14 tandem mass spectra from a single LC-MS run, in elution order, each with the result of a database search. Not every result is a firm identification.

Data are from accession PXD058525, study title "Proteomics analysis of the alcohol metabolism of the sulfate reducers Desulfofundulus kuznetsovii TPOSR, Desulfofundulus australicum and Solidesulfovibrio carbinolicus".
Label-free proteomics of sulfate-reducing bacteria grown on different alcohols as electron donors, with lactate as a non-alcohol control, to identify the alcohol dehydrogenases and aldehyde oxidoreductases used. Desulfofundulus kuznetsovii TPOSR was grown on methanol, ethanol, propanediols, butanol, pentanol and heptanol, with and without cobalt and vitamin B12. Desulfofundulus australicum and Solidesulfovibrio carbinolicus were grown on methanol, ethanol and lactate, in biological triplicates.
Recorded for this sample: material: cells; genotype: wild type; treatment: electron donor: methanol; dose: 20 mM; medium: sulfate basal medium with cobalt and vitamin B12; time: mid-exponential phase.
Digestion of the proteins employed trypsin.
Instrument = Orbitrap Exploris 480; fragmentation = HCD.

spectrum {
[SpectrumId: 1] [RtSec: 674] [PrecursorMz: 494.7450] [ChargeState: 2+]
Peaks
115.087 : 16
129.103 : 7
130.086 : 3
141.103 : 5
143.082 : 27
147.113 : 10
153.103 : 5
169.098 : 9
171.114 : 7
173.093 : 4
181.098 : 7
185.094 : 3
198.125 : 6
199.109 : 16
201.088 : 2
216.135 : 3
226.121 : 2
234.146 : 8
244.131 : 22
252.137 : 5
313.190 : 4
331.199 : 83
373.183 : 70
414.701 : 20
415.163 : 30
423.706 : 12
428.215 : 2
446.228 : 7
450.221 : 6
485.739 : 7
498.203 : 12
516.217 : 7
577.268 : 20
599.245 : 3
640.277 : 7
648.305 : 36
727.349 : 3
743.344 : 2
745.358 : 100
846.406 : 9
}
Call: AATPAMDPSK, 99%
Formula: C41H69N11O15S
Cleavage: one end was not made by the enzyme
Stretches of unproven order: none
Ions assigned: 115.087 [a2], 129.103 [y1-H2O], 130.086 [y1-NH3], 141.103 [PA-CO internal], 143.082 [b2], 147.113 [y1], 169.098 [PA internal], 171.114 [TP-CO internal], 173.093 [AT internal], 181.098 [TP-H2O internal], 185.094 [PS internal], 199.109 [TP internal], 216.135 [a3], 226.121 [b3-H2O], 234.146 [y2], 244.131 [b3], 313.190 [y3-H2O], 331.199 [y3], 373.183 [y7++], 414.701 [y8-H2O++], 423.706 [y8++], 428.215 [y4-H2O], 446.228 [y4], 450.221 [y9-H2O++], 485.739 [precursor-H2O++], 577.268 [y5], 640.277 [b7-H2O], 648.305 [y6], 727.349 [y7-H2O], 745.358 [y7], 846.406 [y8]

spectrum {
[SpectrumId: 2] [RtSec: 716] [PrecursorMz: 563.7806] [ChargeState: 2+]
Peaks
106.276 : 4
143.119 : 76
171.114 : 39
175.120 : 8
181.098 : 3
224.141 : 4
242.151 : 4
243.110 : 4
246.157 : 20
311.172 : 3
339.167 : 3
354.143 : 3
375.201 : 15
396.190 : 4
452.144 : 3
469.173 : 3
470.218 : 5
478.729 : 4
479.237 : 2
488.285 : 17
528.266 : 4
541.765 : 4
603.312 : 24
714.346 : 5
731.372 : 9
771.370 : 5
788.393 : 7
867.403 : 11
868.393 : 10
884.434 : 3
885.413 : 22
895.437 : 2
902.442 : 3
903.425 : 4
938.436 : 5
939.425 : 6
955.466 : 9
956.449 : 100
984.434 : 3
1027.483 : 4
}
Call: AVAN(-17.03)GQDIEAR, 75%
Ions assigned: 143.119 [a2], 171.114 [b2], 175.120 [y1], 224.141 [b3-H2O], 242.151 [b3], 246.157 [y2], 311.172 [a4], 339.167 [b4], 354.143 [AN(-17.03)GQ internal], 375.201 [y3], 396.190 [b5], 470.218 [y9-NH3++], 478.729 [y9++], 488.285 [y4], 528.266 [y10++], 603.312 [y5], 714.346 [y6-NH3], 731.372 [y6], 771.370 [y7-NH3], 788.393 [y7], 867.403 [y8-H2O], 885.413 [y8], 938.436 [y9-H2O], 939.425 [y9-NH3], 956.449 [y9]

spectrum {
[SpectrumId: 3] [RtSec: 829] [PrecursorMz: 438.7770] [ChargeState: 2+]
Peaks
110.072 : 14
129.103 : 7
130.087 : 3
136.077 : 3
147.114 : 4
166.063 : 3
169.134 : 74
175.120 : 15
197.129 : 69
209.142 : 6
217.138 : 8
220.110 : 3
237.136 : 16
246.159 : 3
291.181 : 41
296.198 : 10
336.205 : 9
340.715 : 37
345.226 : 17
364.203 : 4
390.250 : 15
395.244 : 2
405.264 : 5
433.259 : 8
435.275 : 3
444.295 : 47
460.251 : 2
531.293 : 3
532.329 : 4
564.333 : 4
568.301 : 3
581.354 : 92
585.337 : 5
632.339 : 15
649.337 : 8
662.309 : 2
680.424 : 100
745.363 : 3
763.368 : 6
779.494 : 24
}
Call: PVVHVVAR, 99%
Formula: C40H69N13O9
Cleavage: one end was not made by the enzyme
Stretches of unproven order: none
Ions assigned: 110.072 [immonium H], 169.134 [a2], 175.120 [y1], 197.129 [b2], 209.142 [VH-CO internal], 237.136 [VH internal], 246.159 [y2], 291.181 [y5++], 296.198 [b3], 336.205 [VVH internal], 340.715 [y6++], 345.226 [y3], 390.250 [y7++], 405.264 [a4], 433.259 [b4], 435.275 [VVHV internal], 444.295 [y4], 532.329 [b5], 564.333 [y5-NH3], 581.354 [y5], 680.424 [y6], 779.494 [y7]

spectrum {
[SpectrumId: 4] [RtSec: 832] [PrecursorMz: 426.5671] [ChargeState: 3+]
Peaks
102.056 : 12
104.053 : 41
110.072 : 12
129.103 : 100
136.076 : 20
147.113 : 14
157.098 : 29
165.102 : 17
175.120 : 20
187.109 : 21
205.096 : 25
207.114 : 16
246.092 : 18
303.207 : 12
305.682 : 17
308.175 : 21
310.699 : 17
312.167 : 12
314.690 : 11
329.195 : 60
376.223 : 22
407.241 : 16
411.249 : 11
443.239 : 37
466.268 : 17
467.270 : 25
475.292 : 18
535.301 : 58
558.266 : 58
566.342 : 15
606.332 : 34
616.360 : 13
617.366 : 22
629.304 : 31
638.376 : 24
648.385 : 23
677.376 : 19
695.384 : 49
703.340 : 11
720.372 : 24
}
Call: IGHVQIADNPGR selected as M+1, 99%
Formula: C54H89N19O17
Stretches of unproven order: I1-H3, P10-G11
Ions assigned: 110.072 [immonium H], 165.102 [y3++], 175.120 [y1], 308.175 [b3], 312.167 [y3-NH3], 329.195 [y3], 407.241 [b4], 443.239 [y4], 535.301 [b5], 558.266 [y5], 629.304 [y6], 648.385 [b6]

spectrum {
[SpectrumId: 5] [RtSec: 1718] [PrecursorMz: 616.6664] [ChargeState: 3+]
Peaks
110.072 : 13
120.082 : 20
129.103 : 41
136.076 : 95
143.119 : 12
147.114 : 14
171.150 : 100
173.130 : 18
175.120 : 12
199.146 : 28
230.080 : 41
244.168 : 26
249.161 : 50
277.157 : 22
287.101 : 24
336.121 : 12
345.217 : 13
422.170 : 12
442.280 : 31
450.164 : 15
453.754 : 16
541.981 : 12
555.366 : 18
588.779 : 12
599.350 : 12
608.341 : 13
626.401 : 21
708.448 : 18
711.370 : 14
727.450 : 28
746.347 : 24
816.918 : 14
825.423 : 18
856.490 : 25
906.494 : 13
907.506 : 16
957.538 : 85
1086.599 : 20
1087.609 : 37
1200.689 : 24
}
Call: VVNDGYINTYIIHTPK selected as M+1, 85% or VVN(+0.98)DGYINTYIIHTPK, 5%
Formula: C85H131N21O25
Stretches of unproven order: N3-I7, N8-Y10, I11-H13
Ions assigned (first sequence): 110.072 [immonium H], 129.103 [y1-H2O], 136.076 [immonium Y], 147.114 [y1], 171.150 [a2], 199.146 [b2], 244.168 [y2], 287.101 [NDG internal], 336.121 [DGY internal], 345.217 [y3], 450.164 [NDGY internal], 708.448 [y6], 1086.599 [y9], 1087.609 [y9 iso1]

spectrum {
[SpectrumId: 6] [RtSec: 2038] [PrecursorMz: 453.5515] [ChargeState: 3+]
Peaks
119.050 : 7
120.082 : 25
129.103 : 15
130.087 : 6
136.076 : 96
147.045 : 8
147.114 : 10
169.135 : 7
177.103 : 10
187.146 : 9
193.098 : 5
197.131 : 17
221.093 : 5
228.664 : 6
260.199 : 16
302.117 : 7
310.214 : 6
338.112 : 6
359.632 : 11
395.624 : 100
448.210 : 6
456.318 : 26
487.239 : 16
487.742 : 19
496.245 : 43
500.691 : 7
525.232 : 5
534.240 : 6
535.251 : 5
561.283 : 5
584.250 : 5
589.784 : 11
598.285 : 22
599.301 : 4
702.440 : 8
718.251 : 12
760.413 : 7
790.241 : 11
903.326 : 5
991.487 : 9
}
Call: YGFPGDDIPVIK and a calcium ion in place of two protons (+37.947 Da), position not fixed by the fragments, 90%
Ions assigned: 120.082 [immonium F], 129.103 [y1-H2O], 130.087 [y1-NH3], 136.076 [immonium Y], 147.114 [y1], 169.135 [PV-CO internal], 193.098 [a2], 197.131 [PV internal], 221.093 [b2], 228.664 [y4++], 260.199 [y2], 310.214 [IPV internal], 456.318 [y4], 487.239 [y9-H2O++], 487.742 [y9-H2O++ iso1], 496.245 [y9++], 589.784 [y11-NH3++], 598.285 [y11++], 790.241 [b7], 903.326 [b8], 991.487 [y9]

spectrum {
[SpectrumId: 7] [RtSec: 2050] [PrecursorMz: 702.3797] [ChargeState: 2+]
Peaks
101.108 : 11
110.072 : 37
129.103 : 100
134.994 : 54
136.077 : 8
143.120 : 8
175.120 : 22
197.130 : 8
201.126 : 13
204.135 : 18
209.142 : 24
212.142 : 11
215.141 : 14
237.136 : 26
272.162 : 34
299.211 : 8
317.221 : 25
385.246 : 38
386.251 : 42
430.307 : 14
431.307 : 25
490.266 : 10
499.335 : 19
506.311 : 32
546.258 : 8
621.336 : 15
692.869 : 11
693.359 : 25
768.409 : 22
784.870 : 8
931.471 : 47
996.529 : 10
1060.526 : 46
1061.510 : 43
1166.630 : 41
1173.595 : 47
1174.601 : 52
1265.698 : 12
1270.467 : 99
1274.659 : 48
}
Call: KTIEYFDAFLR selected as M+1, 99%
Formula: C67H99N15O18
Stretches of unproven order: A8-L10
Ions assigned: 101.108 [a1], 136.077 [immonium Y], 175.120 [y1], 212.142 [b2-H2O], 506.311 [y4], 621.336 [y5], 692.869 [precursor-H2O++], 693.359 [precursor-NH3++], 768.409 [y6], 931.471 [y7], 1060.526 [y8], 1173.595 [y9], 1174.601 [y9 iso1], 1274.659 [y10]

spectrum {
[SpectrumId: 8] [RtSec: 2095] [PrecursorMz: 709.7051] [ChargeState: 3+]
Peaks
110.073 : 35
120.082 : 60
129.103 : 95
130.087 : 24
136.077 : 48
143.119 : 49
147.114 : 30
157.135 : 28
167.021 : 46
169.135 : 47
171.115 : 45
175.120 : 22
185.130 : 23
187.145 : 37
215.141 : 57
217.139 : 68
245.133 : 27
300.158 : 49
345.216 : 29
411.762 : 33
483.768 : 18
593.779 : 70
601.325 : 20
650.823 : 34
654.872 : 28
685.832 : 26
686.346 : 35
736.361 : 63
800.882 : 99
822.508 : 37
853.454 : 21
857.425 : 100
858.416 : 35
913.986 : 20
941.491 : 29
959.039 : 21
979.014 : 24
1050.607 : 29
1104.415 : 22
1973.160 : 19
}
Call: GLEILETALGGPDDERGEVR selected as M+1, 90%
Formula: C89H148N26O34
Stretches of unproven order: G1-L2, A8-L9, G10-V19
Ions assigned: 143.119 [a2], 171.115 [b2], 175.120 [y1], 300.158 [b3], 593.779 [y11++], 685.832 [y13++], 736.361 [y14++], 800.882 [y15++], 857.425 [y16++]

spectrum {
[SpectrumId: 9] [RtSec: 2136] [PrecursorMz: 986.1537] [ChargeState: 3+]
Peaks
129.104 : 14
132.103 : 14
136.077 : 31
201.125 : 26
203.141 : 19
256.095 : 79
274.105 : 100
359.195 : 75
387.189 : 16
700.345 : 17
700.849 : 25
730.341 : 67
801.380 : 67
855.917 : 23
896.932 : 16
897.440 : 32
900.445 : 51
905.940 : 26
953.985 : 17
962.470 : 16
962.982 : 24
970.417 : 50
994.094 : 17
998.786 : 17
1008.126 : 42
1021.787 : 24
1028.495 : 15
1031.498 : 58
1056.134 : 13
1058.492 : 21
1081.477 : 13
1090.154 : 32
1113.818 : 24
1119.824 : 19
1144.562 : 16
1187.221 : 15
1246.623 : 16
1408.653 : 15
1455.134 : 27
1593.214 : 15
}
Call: IGKDGREELANTDFYTLMVAPEEAER selected as M+2, 90%
Formula: C127H200N34O45S
Stretches of unproven order: I1-D13, Y15-T16, P21-R26
Ions assigned: 136.077 [immonium Y], 700.345 [b13++], 700.849 [b13++ iso1], 730.341 [y6], 801.380 [y7], 896.932 [b16-H2O++], 897.440 [b16-H2O++ iso1], 900.445 [y8], 905.940 [b16++], 962.470 [b17++], 1031.498 [y9], 1144.562 [y10], 1408.653 [y12]

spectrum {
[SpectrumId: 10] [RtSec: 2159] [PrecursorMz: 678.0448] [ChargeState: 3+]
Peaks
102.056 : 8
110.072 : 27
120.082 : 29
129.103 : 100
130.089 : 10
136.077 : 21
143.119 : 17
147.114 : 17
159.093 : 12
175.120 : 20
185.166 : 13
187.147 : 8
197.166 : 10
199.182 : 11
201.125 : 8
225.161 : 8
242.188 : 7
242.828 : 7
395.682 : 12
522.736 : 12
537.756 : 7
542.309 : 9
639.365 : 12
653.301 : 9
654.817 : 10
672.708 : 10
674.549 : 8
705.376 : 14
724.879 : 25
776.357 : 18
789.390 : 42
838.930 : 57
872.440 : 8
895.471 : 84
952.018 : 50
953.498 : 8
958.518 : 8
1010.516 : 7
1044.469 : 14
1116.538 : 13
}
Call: KLLVESMNAFLEPIRDR selected as M+1, 90%
Formula: C90H151N25O26S
Stretches of unproven order: S6-D16
Ions assigned: 102.056 [immonium E], 120.082 [immonium F], 175.120 [y1], 225.161 [b2-NH3], 242.188 [b2], 542.309 [y4-NH3], 639.365 [y5-NH3], 724.879 [y12++], 789.390 [y13++], 838.930 [y14++], 895.471 [y15++], 952.018 [y16++]

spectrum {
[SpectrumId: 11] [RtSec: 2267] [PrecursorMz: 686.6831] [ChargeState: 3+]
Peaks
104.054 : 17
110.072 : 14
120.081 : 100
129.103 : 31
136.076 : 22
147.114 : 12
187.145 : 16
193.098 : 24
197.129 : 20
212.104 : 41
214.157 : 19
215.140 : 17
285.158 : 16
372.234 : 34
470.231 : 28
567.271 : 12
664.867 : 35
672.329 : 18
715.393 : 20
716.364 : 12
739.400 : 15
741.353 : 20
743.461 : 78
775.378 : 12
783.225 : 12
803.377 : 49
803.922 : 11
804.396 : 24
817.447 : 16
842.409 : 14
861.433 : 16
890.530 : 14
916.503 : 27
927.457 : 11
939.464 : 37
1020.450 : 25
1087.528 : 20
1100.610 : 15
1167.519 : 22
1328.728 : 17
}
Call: GYDLYHEAAFFPFRVPK selected as M+1, 70%
Ions assigned: 110.072 [immonium H], 120.081 [immonium F], 129.103 [y1-H2O], 136.076 [immonium Y], 147.114 [y1], 193.098 [a2], 372.234 [y6++], 743.461 [y6], 890.530 [y7], 1020.450 [b9], 1167.519 [b10]

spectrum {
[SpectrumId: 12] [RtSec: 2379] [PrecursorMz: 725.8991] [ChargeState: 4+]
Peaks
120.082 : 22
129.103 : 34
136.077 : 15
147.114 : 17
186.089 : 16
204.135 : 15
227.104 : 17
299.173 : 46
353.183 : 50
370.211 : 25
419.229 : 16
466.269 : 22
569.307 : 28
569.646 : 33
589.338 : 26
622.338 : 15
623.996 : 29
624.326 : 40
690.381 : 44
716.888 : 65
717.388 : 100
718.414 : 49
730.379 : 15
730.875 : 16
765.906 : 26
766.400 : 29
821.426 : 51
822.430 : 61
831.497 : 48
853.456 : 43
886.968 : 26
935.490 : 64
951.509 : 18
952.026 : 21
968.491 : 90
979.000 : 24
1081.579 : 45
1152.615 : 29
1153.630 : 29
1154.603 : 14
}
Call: KYEALLLLSPELATDN(+0.98)RQEIVENLK, 45% or KYEALLLLSPELATDNRQEIVEN(+0.98)LK, 30% or KYEALLLLSPELATDNRQ(+0.98)EIVENLK, 10%
Ions assigned (first sequence): 129.103 [y1-H2O], 136.077 [immonium Y], 147.114 [y1], 622.338 [y10++], 623.996 [y16+++], 624.326 [y16+++ iso1], 718.414 [b6], 730.379 [y12++], 730.875 [y12++ iso1], 765.906 [y13++], 822.430 [y14++], 831.497 [b7], 886.968 [b16++], 935.490 [y16++], 979.000 [y17++]

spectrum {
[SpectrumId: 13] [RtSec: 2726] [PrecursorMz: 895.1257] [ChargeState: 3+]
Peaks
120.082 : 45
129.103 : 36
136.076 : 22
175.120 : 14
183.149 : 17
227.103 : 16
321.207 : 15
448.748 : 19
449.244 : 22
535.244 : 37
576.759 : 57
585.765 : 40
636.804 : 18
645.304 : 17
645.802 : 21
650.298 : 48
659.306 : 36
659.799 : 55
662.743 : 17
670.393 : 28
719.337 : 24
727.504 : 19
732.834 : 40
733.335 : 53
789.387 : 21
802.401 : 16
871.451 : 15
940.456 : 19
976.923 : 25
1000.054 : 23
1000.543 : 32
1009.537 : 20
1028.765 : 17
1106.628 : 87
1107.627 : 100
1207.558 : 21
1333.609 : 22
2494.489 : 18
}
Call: RPN(+0.98)GYHDIDTFFLPLPEPADVLR, 80%
Ions assigned: 120.082 [immonium F], 136.076 [immonium Y], 175.120 [y1], 227.103 [PE internal], 448.748 [y8++], 535.244 [b9++], 576.759 [b10-H2O++], 585.765 [b10++], 650.298 [b11-H2O++], 659.306 [b11++], 670.393 [y6], 732.834 [b12++], 733.335 [b12++ iso1], 789.387 [b13++], 1106.628 [y10], 1107.627 [y10 iso1]

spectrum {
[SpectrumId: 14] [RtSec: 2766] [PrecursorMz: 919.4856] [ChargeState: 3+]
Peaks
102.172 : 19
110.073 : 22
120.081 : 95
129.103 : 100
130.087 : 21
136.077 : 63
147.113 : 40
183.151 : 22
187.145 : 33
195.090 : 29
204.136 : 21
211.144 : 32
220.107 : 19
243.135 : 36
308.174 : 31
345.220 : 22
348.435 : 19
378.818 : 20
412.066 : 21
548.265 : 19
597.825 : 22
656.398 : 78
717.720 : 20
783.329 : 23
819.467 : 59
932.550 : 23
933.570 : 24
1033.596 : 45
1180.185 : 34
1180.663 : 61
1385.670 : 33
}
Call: AKTEGYNLLVDDQGAFTLYPLLEGK selected as M+1, 85%
Formula: C126H195N29O40
Stretches of unproven order: A1-A15, P20-E23
Ions assigned: 120.081 [immonium F], 129.103 [y1-H2O], 130.087 [y1-NH3], 136.077 [immonium Y], 147.113 [y1], 183.151 [PL-CO internal], 204.136 [y2], 211.144 [PL internal], 243.135 [LE internal], 656.398 [y6], 819.467 [y7], 932.550 [y8], 1033.596 [y9], 1180.663 [y10]